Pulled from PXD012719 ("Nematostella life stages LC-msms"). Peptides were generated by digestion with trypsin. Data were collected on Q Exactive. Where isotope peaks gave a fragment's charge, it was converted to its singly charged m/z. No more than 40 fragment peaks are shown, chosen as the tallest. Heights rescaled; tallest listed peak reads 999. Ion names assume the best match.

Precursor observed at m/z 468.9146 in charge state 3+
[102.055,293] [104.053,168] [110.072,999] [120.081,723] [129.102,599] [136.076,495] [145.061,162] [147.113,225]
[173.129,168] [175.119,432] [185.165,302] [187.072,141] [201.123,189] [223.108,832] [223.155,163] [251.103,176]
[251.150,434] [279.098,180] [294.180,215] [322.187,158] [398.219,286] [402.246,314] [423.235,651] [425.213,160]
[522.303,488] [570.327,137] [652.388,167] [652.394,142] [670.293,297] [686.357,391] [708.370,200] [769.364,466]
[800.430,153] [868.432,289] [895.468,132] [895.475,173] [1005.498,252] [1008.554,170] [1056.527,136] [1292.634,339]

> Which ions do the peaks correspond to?
- 175.119: y1
- 322.187: y2
- 423.235: y3
- 522.303: y4
- 708.370: y6
- 251.150: b2
- 398.219: b3
- 223.155: a2
- 102.055: E immonium
- 110.072: H immonium
- 120.081: F immonium

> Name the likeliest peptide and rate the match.
IHFVAEGEVTFR (firm)